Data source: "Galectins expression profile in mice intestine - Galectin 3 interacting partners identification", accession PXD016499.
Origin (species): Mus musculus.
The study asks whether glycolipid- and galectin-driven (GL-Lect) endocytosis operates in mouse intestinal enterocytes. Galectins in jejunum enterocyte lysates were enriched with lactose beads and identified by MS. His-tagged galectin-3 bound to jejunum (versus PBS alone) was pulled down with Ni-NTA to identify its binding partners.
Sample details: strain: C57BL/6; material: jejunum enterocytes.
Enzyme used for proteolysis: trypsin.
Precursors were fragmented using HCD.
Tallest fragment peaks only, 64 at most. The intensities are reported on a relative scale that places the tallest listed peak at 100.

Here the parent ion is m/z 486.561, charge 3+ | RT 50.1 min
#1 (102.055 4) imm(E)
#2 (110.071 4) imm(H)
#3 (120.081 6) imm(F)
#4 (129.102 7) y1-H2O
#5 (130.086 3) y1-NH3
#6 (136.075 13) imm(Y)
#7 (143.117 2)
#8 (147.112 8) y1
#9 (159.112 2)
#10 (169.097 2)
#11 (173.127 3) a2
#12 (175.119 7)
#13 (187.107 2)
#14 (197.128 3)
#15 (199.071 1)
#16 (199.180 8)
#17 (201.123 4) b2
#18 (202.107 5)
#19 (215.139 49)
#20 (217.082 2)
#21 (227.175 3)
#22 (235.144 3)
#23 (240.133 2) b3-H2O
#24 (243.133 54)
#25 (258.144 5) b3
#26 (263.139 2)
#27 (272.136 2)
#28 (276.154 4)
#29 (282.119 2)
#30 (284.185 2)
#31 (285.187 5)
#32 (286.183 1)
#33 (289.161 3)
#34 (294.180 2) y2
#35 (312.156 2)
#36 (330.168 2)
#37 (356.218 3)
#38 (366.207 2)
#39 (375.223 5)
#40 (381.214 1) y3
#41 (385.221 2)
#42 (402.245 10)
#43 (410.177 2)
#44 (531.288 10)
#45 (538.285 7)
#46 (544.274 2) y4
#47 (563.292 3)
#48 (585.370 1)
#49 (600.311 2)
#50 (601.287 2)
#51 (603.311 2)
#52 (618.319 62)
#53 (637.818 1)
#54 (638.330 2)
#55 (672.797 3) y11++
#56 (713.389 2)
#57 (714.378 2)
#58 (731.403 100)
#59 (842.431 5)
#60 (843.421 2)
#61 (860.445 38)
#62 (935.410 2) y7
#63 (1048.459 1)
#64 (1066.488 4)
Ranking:
1. LSGHQFEDYSFK (fairly confident, 90%)
PTMs: none | Elemental formula: C67H92N16O21 | Intensity explained: 13% | Cleavages seen: 8 of 11 | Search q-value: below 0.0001 | Taxon: Mus musculus | Stretches of unproven order: H4-Q5, F6-D8